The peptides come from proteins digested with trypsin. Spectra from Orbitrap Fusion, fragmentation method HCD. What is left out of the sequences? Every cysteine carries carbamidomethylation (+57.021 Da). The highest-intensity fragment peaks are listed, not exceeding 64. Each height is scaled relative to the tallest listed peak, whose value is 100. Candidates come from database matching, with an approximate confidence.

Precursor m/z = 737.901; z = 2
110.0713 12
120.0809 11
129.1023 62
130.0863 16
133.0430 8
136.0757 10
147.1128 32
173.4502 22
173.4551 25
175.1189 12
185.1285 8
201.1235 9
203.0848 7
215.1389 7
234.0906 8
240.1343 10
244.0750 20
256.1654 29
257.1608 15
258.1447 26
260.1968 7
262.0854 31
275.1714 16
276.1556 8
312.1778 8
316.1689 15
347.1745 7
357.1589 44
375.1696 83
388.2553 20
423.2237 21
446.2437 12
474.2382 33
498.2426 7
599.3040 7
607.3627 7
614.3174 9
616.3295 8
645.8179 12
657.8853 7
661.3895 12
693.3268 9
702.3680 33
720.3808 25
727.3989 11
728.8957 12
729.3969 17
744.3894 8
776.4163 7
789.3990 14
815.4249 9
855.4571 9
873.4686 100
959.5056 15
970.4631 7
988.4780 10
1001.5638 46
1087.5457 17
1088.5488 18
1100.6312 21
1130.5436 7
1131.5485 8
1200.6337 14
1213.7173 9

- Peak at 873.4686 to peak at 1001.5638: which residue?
  The difference is 128.0952, which corresponds to lysine (K), residue mass 128.0950.

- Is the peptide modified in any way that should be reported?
  No, none.

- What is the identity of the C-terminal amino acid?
  That is lysine (K).

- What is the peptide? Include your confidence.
  CTLVKPDSSVLQK 0.99

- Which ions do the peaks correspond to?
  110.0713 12 ?
120.0809 11 ?
129.1023 62 y1-H2O
130.0863 16 y1-NH3
133.0430 8 a1
136.0757 10 ?
147.1128 32 y1
173.4502 22 ?
173.4551 25 ?
175.1189 12 ?
185.1285 8 ?
201.1235 9 ?
203.0848 7 ?
215.1389 7 internal TL
234.0906 8 a2
240.1343 10 ?
244.0750 20 b2-H2O
256.1654 29 ?
257.1608 15 y2-H2O
258.1447 26 y2-NH3
260.1968 7 ?
262.0854 31 b2
275.1714 16 y2
276.1556 8 ?
312.1778 8 ?
316.1689 15 ?
347.1745 7 a3
357.1589 44 b3-H2O
375.1696 83 b3
388.2553 20 y3
423.2237 21 ?
446.2437 12 a4
474.2382 33 b4
498.2426 7 ?
599.3040 7 internal PDSSVL
607.3627 7 y11^2
614.3174 9 ?
616.3295 8 ?
645.8179 12 ?
657.8853 7 y12^2
661.3895 12 y6
693.3268 9 ?
702.3680 33 ?
720.3808 25 ?
727.3989 11 ?
728.8957 12 prec-H2O^2
729.3969 17 prec-H2O^2 M+1
744.3894 8 ?
776.4163 7 y7
789.3990 14 ?
815.4249 9 ?
855.4571 9 y8-H2O
873.4686 100 y8
959.5056 15 ?
970.4631 7 b9-H2O
988.4780 10 b9
1001.5638 46 y9
1087.5457 17 b10
1088.5488 18 b10 M+1
1100.6312 21 y10
1130.5436 7 ?
1131.5485 8 ?
1200.6337 14 b11
1213.7173 9 y11

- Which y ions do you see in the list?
  y1, y2, y3, y6, y7, y8, y9, y10, y11 and y12.

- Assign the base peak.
  For m/z 873.4686, the assignment is y8: the last 8 residues (PDSSVLQK), charge 1+.